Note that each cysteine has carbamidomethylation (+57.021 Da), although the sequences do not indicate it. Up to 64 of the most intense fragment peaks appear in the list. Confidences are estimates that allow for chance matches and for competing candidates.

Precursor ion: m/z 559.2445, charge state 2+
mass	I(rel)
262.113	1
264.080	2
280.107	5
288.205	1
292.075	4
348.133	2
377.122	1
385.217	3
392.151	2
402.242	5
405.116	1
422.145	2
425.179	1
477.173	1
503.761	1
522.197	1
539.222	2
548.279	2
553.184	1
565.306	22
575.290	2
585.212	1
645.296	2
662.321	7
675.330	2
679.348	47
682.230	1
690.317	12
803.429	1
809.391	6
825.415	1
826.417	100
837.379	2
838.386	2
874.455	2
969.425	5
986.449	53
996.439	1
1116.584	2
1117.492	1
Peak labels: 826.42: y6 | 986.45: y7 | 679.35: y5 | 565.31: y4 | 662.32: y5-NH3 | 809.39: y6-NH3 | 402.24: y3 | 969.43: y7-NH3 | 292.08: b2 | 385.22: y3-NH3 | 422.15: int CFN | 264.08: a2 | 539.22: int FNYN | 548.28: y4-NH3 | 425.18: int FNY | 585.21: int CFNY | 288.21: y2 | 553.18: b4 | 1117.49: precursor
Putative peptide: MCFNYNIR, probability 0.99
Modifications: only the fixed ones | Chemical formula: C48H72N14O13S2 | Theoretical neutral mass: 1116.4845 Da | Precursor error: -9.0 ppm | Matched intensity: 86% | Bond coverage: 6 of 7 | From protein: Mucin-2 (Muc5b, E9Q5I3) | Position in protein: 3703-3710 | Precursor neutral mass: 1116.474 Da | Order not shown by the fragments: I7-R8

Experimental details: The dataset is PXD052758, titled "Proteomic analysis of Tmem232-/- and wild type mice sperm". The sample was taken from Mus musculus. Sample conditions: material: sperm from caudal epididymis; time: 8 weeks old; multiplexed genotypes: Tmem232 knockout and wild type. Proteolytic enzyme: trypsin. Recorded on timsTOF Pro. These are deconvoluted peaks, so an ion of higher charge, the precursor included, can appear at its 1+ m/z.